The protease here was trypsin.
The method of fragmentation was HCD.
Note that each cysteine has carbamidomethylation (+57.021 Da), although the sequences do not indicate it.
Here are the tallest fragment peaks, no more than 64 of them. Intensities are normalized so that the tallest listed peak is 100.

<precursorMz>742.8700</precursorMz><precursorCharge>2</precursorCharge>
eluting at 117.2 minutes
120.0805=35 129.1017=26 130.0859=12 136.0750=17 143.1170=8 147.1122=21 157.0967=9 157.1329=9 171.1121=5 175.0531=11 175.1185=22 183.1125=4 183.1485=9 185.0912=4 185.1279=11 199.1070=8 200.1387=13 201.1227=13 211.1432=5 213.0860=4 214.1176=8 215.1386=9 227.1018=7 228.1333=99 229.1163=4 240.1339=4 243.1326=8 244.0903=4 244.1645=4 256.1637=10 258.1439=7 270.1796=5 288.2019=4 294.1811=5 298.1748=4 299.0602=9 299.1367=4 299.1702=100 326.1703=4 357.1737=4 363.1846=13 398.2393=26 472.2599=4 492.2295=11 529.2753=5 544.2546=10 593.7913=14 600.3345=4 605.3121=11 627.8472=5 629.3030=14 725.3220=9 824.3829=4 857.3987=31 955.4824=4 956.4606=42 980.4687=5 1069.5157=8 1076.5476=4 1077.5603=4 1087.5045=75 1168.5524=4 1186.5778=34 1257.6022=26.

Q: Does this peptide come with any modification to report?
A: Yes, record carbamylation on the N-terminus.

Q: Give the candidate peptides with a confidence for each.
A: (carb)-ALAVMVDHLESEK
Posterior probability: 99%

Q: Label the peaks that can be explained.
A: [(129.1017, "y(1)-18"), (130.0859, "y(1)-17"), (143.1170, "int. AV-28"), (147.1122, "y(1)"), (157.1329, "int. LA-28"), (171.1121, "int. AV"), (185.1279, "int. LA"), (200.1387, "a(2)"), (215.1386, "int. LE-28"), (228.1333, "b(2)"), (243.1326, "int. LE"), (258.1439, "y(2)-18"), (299.1702, "b(3)"), (363.1846, "y(3)"), (398.2393, "b(4)"), (492.2295, "y(4)"), (529.2753, "b(5)"), (544.2546, "y(9)^2"), (593.7913, "y(10)^2"), (605.3121, "y(5)"), (629.3030, "y(11)^2"), (857.3987, "y(7)"), (956.4606, "y(8)"), (1087.5045, "y(9)"), (1168.5524, "y(10)-18"), (1186.5778, "y(10)"), (1257.6022, "y(11)")]

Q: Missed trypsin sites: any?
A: No site was missed.

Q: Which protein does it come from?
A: Cytoskeleton-associated protein 5 (CKAP5, Q14008), residues 1223 to 1235.